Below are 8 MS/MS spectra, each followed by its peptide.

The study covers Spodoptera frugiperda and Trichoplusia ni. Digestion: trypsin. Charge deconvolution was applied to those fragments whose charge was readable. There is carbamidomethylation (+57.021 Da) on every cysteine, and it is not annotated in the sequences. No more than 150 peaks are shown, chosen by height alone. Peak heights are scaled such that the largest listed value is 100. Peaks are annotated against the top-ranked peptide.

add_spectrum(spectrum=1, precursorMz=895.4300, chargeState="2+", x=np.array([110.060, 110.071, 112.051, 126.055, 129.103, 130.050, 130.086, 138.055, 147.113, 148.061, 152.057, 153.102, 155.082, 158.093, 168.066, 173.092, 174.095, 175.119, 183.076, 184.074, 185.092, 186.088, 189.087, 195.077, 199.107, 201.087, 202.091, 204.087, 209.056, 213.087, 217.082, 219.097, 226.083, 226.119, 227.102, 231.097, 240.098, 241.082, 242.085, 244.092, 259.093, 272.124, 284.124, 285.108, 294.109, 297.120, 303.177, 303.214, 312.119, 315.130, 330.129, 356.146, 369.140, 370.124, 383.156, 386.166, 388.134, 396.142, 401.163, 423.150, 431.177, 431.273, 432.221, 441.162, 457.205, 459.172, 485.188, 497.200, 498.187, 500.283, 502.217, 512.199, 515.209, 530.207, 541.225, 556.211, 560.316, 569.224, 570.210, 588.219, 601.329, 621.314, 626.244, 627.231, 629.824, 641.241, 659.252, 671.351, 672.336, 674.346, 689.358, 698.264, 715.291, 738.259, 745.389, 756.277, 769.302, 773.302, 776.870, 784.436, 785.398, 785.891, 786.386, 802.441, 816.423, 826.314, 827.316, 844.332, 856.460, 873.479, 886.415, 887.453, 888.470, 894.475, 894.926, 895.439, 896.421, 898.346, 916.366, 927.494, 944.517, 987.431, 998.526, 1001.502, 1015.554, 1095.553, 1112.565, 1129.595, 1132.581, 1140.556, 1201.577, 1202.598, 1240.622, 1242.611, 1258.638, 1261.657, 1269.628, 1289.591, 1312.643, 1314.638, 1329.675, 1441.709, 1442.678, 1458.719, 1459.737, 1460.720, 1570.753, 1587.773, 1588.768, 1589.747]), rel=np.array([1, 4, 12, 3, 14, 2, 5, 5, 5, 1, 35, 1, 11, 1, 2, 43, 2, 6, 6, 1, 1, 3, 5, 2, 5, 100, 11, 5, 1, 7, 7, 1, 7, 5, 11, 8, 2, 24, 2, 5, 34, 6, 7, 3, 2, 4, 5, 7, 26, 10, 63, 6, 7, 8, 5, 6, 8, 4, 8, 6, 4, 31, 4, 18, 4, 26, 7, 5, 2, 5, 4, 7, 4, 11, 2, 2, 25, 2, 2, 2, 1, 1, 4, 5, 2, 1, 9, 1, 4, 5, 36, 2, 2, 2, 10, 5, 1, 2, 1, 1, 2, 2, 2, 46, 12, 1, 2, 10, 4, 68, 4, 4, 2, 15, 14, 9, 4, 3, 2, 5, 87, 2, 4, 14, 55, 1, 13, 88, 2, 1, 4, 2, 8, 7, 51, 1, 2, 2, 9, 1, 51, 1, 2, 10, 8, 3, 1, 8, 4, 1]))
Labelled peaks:
y1: 147.11
y2: 303.21
y3: 431.27
y4: 560.32
y5: 689.36
y6: 802.44
y7: 873.48
y8: 944.52
y9: 1015.55
y10: 1129.60
y11: 1258.64
y11++: 629.82
y12: 1329.68
y13: 1458.72
y14: 1587.77
b2: 201.09
b3: 330.13
b4: 459.17
b5: 530.21
b6: 659.25
b7: 773.30
b8: 844.33
y1-H2O: 129.10
y1-NH3: 130.09
y5-H2O: 671.35
y5-NH3: 672.34
y6-H2O: 784.44
y7-NH3: 856.46
y8-NH3: 927.49
y9-NH3: 998.53
y10-NH3: 1112.57
y11-H2O: 1240.62
y11-NH3++: 621.31
y12-NH3: 1312.64
b2-H2O: 183.08
b3-H2O: 312.12
b4-H2O: 441.16
b5-H2O: 512.20
b6-H2O: 641.24
b8-H2O: 826.31
b9-NH3: 898.35
a2: 173.09
a4: 431.18
a5: 502.22
internal-NA-CO: 158.09
internal-NA: 186.09
internal-EN-H2O: 226.08
internal-EE-CO: 231.10
internal-EE-H2O: 241.08
internal-EN: 244.09
internal-EE: 259.09
internal-AEN-H2O: 297.12
internal-AEN: 315.13
internal-EEE-H2O: 370.12
internal-AENA: 386.17
internal-EEE: 388.13
a2 iso1: 174.10
b2 iso1: 202.09
internal-EE-H2O iso1: 242.09
b8-H2O iso1: 827.32
y14 iso1: 1588.77
Sequences that fit:
- AEEEAENAAALEEQRK at M+2	secure
Neutral mass: 1788.845 Da (M+2 peak)

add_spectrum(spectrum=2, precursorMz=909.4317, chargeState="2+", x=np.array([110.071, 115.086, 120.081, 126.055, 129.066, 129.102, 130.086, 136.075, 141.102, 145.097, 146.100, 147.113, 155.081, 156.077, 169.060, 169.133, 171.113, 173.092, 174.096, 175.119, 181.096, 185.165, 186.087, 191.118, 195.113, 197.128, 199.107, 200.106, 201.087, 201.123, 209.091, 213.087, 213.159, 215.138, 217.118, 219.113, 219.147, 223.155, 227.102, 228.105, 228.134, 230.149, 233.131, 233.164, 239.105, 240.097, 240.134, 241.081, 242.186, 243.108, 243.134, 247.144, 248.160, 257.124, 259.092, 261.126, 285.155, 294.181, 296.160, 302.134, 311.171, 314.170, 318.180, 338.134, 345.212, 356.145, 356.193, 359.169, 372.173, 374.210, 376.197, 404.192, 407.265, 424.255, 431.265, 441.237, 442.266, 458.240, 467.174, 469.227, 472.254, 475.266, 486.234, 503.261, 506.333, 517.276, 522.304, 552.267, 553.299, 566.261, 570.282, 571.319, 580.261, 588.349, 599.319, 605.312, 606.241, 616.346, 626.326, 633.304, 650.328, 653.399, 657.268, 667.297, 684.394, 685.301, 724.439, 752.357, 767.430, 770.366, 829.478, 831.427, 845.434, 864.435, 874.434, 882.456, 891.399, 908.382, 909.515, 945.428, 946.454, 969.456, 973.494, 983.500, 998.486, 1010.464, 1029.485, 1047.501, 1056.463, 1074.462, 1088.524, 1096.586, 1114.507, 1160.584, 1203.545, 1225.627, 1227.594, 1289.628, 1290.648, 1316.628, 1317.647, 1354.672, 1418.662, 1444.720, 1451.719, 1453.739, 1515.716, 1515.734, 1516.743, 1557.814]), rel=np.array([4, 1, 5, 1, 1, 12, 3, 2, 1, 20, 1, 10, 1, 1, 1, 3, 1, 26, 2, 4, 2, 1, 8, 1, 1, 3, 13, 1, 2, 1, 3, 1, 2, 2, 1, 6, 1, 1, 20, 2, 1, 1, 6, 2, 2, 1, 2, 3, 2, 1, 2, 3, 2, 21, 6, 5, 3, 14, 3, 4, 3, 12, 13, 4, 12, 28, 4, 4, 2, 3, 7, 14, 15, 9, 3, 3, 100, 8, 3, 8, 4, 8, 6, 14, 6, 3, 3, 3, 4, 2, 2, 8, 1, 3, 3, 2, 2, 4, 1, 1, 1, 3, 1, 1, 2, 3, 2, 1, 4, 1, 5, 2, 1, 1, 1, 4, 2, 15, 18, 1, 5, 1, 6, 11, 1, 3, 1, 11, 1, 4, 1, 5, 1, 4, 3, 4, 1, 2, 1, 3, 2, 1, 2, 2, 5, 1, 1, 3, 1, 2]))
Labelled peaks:
y1: 147.11
y2: 248.16
y3: 345.21
y4: 442.27
y6: 684.39
y7: 831.43
y8: 946.45
y9: 1047.50
y10: 1160.58
y11: 1289.63
y12: 1418.66
y13: 1515.73
b2: 173.09
b3: 302.13
b6: 657.27
y1-H2O: 129.10
y1-NH3: 130.09
y2-H2O: 230.15
y4-H2O: 424.26
y5-H2O: 553.30
y7-CH4SO: 767.43
y8-CH4SO: 882.46
y9-CH4SO: 983.50
y9-H2O: 1029.49
y10-CH4SO: 1096.59
y11-CH4SO: 1225.63
y12-CH4SO: 1354.67
y13-CH4SO: 1451.72
b2-H2O: 155.08
a2: 145.10
internal-PPT: 296.16
internal-EPE-H2O: 338.13
internal-EPE: 356.15
internal-EEI: 372.17
internal-PEEI: 469.23
internal-PEEITD: 685.30
a2 iso1: 146.10
b2 iso1: 174.10
y13 iso1: 1516.74
Sequences that fit:
- TAEPEEITDM(+15.99)LEPPTK at M+1	secure
Neutral mass: 1816.849 Da (M+1 peak)

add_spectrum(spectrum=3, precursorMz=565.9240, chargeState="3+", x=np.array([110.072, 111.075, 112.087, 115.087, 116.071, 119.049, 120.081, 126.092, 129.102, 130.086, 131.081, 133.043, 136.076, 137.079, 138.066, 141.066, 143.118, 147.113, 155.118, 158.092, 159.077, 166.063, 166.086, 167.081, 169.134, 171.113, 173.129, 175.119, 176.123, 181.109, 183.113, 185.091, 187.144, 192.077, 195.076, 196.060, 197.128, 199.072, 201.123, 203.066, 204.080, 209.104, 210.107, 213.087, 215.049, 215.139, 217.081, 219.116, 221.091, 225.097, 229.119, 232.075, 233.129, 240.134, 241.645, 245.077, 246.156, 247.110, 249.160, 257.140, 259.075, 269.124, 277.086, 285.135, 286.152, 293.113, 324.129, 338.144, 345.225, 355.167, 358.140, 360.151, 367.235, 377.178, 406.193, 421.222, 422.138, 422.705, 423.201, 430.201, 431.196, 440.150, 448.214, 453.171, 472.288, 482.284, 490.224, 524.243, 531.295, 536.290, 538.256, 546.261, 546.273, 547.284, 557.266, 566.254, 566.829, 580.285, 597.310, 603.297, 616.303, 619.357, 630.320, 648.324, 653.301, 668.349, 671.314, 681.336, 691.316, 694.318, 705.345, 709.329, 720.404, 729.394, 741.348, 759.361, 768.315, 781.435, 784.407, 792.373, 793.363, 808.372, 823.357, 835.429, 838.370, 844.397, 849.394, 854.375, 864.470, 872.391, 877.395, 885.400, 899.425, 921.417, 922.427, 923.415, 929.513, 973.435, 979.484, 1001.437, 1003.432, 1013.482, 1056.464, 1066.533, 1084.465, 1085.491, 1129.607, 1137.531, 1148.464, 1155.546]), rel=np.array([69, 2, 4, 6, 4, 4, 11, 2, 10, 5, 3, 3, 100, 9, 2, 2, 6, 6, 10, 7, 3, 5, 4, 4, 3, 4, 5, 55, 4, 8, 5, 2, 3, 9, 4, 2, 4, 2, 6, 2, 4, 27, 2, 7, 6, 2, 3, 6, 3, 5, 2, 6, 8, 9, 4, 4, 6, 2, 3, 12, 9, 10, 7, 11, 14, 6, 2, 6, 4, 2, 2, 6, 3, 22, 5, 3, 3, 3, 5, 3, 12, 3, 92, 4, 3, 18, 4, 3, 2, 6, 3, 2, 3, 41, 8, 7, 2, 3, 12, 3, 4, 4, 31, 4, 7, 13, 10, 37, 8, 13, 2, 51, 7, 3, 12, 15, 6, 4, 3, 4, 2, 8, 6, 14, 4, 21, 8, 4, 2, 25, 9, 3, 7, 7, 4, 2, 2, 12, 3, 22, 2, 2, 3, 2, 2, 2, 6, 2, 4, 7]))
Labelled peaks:
y1: 175.12
y3: 377.18
y4: 448.21
y5: 547.28
y6: 694.32
y7: 823.36
b2: 286.15
b4: 546.27
b5: 709.33
b5++: 355.17
b6: 872.39
b7: 1001.44
b8: 1148.46
y1-NH3: 158.09
y3-NH3: 360.15
y4-H2O: 430.20
y6-CH4SO: 630.32
y7-CH4SO: 759.36
y8-CH4SO: 922.43
y9-CH4SO: 1085.49
b2-NH3: 269.12
b5-H2O: 691.32
b6-H2O: 854.38
a3: 421.22
a5: 681.34
a6: 844.40
a7: 973.44
internal-AS-CO: 131.08
internal-AS-H2O: 141.07
internal-VA-CO: 143.12
internal-AS: 159.08
internal-VA: 171.11
internal-SD: 203.07
internal-M(+15.99)V-CO: 219.12
internal-M(+15.99)V: 247.11
internal-EM(+15.99)-H2O: 259.08
internal-EM(+15.99): 277.09
internal-YE: 293.11
internal-YEM(+15.99)-H2O: 422.14
internal-YEM(+15.99): 440.15
internal-RYPY: 580.29
imm. R-NH3: 112.09
imm. Y: 136.08
imm. Y iso1: 137.08
y1 iso1: 176.12
Sequences that fit:
- ERYPYYEM(+15.99)VASDR at M+1	secure
Neutral mass: 1694.750 Da (M+1 peak)

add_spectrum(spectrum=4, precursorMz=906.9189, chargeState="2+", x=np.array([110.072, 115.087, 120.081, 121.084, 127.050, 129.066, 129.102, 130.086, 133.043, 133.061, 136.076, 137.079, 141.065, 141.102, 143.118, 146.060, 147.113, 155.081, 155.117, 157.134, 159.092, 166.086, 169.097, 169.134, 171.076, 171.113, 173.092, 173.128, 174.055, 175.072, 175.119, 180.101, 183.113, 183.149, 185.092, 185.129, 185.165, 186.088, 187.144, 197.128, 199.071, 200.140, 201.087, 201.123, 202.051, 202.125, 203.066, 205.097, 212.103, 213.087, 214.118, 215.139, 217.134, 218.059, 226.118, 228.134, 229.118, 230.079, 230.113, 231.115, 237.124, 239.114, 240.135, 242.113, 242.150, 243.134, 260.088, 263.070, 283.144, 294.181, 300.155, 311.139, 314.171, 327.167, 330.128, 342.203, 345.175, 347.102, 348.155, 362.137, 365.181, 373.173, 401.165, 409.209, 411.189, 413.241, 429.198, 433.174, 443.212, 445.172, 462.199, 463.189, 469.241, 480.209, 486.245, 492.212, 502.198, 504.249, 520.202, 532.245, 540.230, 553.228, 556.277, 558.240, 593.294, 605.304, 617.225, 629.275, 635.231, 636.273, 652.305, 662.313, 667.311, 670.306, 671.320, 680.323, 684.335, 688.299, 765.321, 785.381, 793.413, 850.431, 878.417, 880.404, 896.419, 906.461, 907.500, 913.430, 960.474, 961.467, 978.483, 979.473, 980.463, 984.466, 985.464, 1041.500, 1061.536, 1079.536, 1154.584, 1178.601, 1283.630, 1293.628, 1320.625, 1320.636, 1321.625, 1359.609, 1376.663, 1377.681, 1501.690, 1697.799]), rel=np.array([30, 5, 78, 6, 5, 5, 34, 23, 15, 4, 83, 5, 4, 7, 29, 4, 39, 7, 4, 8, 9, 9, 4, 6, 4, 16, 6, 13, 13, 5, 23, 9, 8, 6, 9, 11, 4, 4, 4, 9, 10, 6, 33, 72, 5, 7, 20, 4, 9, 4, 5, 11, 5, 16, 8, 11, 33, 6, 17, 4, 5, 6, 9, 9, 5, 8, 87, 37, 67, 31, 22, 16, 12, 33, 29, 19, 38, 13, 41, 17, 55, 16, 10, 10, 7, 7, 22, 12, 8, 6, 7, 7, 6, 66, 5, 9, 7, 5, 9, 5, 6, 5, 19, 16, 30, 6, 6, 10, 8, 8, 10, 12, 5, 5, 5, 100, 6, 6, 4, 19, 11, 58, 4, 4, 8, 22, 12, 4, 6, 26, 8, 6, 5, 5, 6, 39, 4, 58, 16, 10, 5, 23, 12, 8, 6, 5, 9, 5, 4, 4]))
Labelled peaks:
y1: 147.11
y2: 365.18
y3: 480.21
y4: 593.29
y5: 680.32
y6: 793.41
y7: 850.43
y8: 978.48
y9: 1079.54
y10: 1178.60
y11: 1293.63
b2: 203.07
b3: 260.09
b4: 373.17
b5: 520.20
b6: 635.23
y1-H2O: 129.10
y1-NH3: 130.09
y2-NH3: 348.16
y3-H2O: 462.20
y3-NH3: 463.19
y5-H2O: 662.31
y8-H2O: 960.47
y8-NH3: 961.47
y9-H2O: 1061.54
y12-CH4SO: 1376.66
b5-H2O: 502.20
b6-H2O: 617.23
b7-CH4SO: 670.31
a2: 175.07
a4: 345.18
a5: 492.21
internal-M(+15.99)DV: 362.14
internal-DGIM(+15.99): 433.17
imm. W: 159.09
Sequences that fit:
- SDGIM(+15.99)DVTQGISIDW(+31.99)K	probable
Neutral mass: 1811.823 Da

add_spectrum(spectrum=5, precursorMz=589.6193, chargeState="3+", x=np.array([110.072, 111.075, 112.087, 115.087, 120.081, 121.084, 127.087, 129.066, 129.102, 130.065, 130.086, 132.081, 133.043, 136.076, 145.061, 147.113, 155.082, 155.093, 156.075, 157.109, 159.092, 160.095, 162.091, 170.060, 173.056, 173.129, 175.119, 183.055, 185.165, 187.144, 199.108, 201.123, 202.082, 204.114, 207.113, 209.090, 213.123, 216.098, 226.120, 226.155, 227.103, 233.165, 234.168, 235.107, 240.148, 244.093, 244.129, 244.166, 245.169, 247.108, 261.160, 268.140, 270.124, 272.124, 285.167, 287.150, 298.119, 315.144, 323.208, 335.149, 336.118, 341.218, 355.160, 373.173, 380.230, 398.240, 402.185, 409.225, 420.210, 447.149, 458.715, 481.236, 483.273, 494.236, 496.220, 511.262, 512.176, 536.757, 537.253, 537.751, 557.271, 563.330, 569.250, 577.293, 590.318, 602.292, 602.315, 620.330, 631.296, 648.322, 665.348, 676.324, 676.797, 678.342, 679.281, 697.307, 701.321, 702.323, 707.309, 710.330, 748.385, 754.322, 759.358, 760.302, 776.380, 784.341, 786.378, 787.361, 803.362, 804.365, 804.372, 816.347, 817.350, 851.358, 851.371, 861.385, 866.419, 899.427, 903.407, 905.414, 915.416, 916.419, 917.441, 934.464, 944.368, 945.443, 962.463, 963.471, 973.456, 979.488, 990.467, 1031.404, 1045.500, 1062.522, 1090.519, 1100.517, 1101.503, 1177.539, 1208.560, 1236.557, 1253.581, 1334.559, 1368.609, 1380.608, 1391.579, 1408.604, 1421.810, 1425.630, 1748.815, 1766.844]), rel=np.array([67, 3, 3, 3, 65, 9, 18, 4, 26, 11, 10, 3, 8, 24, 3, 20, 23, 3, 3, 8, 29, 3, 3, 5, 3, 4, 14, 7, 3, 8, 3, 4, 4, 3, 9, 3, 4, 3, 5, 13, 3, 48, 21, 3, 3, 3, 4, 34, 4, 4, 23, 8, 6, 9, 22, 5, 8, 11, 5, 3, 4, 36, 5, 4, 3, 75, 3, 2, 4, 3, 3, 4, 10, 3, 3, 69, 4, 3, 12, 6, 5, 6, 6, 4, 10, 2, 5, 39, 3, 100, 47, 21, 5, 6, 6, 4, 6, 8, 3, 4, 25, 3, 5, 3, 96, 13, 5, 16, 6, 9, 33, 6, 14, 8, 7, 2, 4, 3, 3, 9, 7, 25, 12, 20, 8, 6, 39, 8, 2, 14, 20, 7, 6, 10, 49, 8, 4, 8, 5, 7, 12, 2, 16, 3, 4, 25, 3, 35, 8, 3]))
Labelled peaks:
y1: 147.11
y2: 244.17
y3: 341.22
y4: 398.24
y6: 676.32
y8: 990.47
b2: 285.17
b4: 511.26
b5: 648.32
b6: 776.38
b7: 962.46
b8: 1090.52
b9: 1253.58
b10: 1368.61
b11: 1425.63
y1-H2O: 129.10
y1-NH3: 130.09
y2-H2O: 226.16
y3-H2O: 323.21
y4-H2O: 380.23
y7-H2O: 786.38
y7-NH3: 787.36
y9-H2O: 1100.52
y9-NH3: 1101.50
b2-NH3: 268.14
b4-NH3: 494.24
b5-NH3: 631.30
b6-NH3: 759.36
b8-H2O++: 536.76
b8-NH3++: 537.25
b9-NH3: 1236.56
b11-NH3: 1408.60
a5: 620.33
a6: 748.39
a7: 934.46
a8: 1062.52
internal-GP-CO: 127.09
internal-DG-CO: 145.06
internal-GP: 155.08
internal-DG: 173.06
internal-PE-CO: 199.11
internal-PE-H2O: 209.09
internal-QP: 226.12
internal-PE: 227.10
internal-QW-CO: 287.15
internal-QW: 315.14
internal-YDG: 336.12
internal-QPE: 355.16
imm. H: 110.07
imm. R-NH3: 112.09
imm. Y: 136.08
imm. W: 159.09
imm. H iso1: 111.08
imm. W iso1: 160.10
y2 iso1: 245.17
b8-NH3++ iso1: 537.75
b7 iso1: 963.47
Sequences that fit:
- RQPEHQWQYDGPPK at M+1	secure
Neutral mass: 1765.836 Da (M+1 peak)

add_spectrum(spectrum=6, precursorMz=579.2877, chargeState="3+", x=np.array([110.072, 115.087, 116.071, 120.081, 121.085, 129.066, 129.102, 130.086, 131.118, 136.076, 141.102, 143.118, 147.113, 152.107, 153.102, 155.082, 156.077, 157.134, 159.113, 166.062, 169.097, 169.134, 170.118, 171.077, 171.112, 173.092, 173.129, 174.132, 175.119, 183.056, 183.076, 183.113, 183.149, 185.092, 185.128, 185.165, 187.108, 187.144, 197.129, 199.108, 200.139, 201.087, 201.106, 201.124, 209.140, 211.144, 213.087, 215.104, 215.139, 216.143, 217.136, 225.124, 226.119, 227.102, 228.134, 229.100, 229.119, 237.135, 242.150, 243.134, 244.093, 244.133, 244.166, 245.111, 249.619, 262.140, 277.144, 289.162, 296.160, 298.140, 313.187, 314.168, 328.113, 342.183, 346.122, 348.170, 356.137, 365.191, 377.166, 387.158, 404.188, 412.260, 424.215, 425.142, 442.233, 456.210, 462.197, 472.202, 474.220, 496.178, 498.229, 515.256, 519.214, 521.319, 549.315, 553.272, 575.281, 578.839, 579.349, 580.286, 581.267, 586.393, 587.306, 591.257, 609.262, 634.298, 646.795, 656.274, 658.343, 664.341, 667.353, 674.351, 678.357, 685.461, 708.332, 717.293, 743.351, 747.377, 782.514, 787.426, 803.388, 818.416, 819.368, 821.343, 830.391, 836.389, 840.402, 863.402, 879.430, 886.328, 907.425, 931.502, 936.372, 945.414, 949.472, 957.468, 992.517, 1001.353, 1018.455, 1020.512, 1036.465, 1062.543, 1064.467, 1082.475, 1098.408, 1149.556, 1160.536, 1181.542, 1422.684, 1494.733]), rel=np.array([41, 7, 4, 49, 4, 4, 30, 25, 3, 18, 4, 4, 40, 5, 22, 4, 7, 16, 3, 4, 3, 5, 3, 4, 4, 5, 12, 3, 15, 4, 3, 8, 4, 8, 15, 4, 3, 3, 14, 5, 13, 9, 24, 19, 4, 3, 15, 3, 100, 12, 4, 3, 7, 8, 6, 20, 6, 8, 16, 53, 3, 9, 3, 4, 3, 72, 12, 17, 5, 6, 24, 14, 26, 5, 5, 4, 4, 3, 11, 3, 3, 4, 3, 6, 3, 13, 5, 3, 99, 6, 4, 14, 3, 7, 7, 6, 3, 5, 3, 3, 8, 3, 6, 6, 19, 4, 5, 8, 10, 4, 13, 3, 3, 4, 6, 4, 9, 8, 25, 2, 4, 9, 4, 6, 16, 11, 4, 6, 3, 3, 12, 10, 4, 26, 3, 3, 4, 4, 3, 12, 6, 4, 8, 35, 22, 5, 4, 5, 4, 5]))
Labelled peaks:
y1: 147.11
y2: 262.14
y3: 377.17
y4: 474.22
y5: 587.31
y6: 658.34
y8: 830.39
y9: 945.41
y10: 1082.48
y11: 1181.54
y13: 1422.68
b2: 243.13
b3: 314.17
b11: 1149.56
b11++: 575.28
y1-H2O: 129.10
y1-NH3: 130.09
y2-NH3: 245.11
y4-H2O: 456.21
y4-NH3++: 229.10
y10-H2O: 1064.47
y12-NH3++: 646.80
b2-H2O: 225.12
b3-H2O: 296.16
a2: 215.14
internal-AL-CO: 157.13
internal-EA-CO: 173.09
internal-EA-H2O: 183.08
internal-LP-CO: 183.15
internal-PD-CO: 185.09
internal-AL: 185.13
internal-QV-CO: 200.14
internal-EA: 201.09
internal-VH-CO: 209.14
internal-LP: 211.14
internal-PD: 213.09
internal-QV: 228.13
internal-VH: 237.14
internal-LQ: 242.15
internal-GDA: 244.09
internal-ALQ: 313.19
internal-PDD: 328.11
internal-QVH: 365.19
internal-HN(+0.98)GD: 425.14
internal-EALQ: 442.23
imm. H: 110.07
a2 iso1: 216.14
Sequences that fit:
- LEALQVHN(+0.98)GDALPDDK	secure
Neutral mass: 1734.841 Da

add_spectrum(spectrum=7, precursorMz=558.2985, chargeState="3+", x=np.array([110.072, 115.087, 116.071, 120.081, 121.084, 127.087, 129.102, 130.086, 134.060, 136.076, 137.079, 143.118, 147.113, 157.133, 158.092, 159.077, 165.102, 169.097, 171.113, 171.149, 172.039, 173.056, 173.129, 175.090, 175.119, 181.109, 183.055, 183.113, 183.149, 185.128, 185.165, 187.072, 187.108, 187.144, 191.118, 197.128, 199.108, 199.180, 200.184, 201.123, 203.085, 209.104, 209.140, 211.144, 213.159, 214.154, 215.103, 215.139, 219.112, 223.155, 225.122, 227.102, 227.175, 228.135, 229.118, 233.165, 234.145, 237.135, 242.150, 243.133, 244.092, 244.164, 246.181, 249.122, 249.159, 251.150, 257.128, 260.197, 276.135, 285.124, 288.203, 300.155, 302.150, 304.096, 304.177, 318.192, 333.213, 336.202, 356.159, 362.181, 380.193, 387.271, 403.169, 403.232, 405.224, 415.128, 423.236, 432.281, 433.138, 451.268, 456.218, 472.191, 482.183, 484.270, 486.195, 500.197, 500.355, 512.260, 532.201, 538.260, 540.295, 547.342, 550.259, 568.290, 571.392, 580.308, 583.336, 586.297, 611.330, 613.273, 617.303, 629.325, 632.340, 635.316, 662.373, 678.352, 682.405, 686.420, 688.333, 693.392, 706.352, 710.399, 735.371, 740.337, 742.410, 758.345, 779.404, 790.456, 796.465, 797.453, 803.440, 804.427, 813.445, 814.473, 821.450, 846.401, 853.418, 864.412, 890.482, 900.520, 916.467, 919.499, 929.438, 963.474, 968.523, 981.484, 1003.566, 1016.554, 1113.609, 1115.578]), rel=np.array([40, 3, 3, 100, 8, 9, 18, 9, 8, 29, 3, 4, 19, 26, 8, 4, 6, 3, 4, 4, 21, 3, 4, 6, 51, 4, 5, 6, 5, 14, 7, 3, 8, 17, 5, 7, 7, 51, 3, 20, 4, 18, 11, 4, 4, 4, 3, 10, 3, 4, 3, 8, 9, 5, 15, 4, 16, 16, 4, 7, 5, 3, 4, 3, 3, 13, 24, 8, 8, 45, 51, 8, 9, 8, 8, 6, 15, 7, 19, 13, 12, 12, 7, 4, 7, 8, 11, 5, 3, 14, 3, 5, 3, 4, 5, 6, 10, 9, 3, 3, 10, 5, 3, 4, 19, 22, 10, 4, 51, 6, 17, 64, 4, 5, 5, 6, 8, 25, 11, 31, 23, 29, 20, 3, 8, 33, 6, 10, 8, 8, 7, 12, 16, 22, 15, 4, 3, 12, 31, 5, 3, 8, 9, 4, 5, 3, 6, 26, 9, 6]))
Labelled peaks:
y1: 147.11
y2: 234.15
y3: 333.21
y4: 432.28
y6: 678.35
y7: 735.37
y8: 864.41
y9: 963.47
b2: 237.14
b3: 336.20
b5: 540.30
b6: 611.33
b7: 710.40
y1-H2O: 129.10
y1-NH3: 130.09
y8-H2O: 846.40
y11-H2O: 1115.58
b3-H2O: 318.19
a2: 209.14
a6: 583.34
a7: 682.41
internal-GAV: 228.14
internal-FGA: 276.14
internal-GMD: 304.10
internal-VVFG: 403.23
internal-EGMD: 433.14
imm. H: 110.07
imm. F: 120.08
imm. F iso1: 121.08
Sequences that fit:
- HVVFGAVVEGMDVVSK	probable
Neutral mass: 1671.874 Da

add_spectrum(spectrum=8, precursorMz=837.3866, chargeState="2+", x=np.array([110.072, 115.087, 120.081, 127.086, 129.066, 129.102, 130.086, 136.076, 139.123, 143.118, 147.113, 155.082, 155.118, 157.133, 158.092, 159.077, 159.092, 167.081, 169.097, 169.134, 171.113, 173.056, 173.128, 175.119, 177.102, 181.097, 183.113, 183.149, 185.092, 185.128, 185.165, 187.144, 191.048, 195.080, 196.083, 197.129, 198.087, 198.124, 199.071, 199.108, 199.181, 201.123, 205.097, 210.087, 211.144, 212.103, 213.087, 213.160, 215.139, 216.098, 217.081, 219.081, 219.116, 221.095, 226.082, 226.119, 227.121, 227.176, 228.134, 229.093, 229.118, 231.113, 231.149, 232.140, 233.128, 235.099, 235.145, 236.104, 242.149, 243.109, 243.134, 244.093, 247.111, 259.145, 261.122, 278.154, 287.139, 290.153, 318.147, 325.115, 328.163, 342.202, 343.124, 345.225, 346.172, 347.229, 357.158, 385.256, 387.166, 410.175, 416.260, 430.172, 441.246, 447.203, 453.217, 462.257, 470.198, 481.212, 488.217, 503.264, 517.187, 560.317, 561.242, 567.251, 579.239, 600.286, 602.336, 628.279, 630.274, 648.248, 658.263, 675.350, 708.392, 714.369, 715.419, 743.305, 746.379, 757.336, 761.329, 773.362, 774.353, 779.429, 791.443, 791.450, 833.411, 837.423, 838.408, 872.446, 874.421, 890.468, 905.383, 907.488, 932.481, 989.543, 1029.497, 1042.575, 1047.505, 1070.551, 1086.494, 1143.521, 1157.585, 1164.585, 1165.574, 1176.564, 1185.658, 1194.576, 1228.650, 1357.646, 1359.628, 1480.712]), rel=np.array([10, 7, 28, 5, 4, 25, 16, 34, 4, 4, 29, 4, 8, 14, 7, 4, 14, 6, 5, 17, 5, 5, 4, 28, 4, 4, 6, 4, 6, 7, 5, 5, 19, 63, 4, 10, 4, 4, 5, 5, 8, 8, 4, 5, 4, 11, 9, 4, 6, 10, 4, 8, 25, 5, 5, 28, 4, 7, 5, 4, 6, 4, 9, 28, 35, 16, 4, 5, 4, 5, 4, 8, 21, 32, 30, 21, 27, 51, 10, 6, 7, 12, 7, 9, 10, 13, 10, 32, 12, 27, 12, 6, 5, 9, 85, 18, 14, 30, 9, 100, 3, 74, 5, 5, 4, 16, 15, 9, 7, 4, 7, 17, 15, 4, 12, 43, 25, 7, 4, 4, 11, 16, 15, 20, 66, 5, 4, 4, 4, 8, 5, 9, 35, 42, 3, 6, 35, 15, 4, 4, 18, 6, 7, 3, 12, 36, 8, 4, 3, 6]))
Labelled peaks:
y1: 147.11
y3: 347.23
y4: 462.26
y6: 708.39
y7: 779.43
y8: 907.49
y9: 1070.55
y10: 1157.59
b2: 173.06
b5: 517.19
y1-H2O: 129.10
y1-NH3: 130.09
y8-NH3: 890.47
imm. F: 120.08
imm. Y: 136.08
Sequences that fit:
- N(+0.98)GTNESYQAFVDSLK	probable
Neutral mass: 1672.759 Da